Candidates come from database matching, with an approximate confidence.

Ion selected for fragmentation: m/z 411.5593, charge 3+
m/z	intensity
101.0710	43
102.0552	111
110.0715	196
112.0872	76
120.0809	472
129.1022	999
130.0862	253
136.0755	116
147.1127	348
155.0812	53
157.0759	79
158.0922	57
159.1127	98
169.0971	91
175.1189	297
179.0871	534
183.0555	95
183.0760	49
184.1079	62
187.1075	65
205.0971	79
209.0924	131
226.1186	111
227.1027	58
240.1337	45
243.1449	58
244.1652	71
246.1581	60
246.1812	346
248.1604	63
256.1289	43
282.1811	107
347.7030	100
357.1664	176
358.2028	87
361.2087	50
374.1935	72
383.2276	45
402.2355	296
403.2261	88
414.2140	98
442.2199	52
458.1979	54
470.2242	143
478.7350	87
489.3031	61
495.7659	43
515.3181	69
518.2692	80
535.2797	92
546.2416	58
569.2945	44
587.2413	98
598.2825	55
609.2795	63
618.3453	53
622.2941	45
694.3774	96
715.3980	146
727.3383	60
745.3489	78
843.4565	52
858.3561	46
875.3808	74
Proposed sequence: NKFGAPQ[Deamidated]KDVK [confident, 99%]
Mods: deamidation on Q7
Chemical formula: C55H89N15O17
Error: -0.0 ppm
Share of listed intensity explained: 43%
Bond coverage: 8 of 10
From protein: Trifunctional enzyme subunit alpha, mitochondrial (HADHA, P40939)
Position in protein: 352-362
Taxon: Homo sapiens
Measured neutral mass: 1231.656 Da
Interpreted peaks: 120.0809 = imm(F); 129.1022 = y1-H2O; 130.0862 = y1-NH3; 147.1127 = y1; 226.1186 = b2-NH3; 243.1449 = b2; 246.1812 = y2; 358.2028 = y6²⁺; 361.2087 = y3; 470.2242 = int. PQ[Deamidated]KD; 489.3031 = y4; 495.7659 = y9²⁺; 518.2692 = b5; 569.2945 = int. PQ[Deamidated]KDV; 618.3453 = y5; 715.3980 = y6; 727.3383 = b7-NH3; 843.4565 = y8

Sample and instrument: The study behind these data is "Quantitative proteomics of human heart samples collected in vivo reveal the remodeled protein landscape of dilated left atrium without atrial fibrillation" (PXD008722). In terms of species, the sample is from Homo sapiens. The protease here was trypsin. Fragmentation: HCD; instrument: Q Exactive.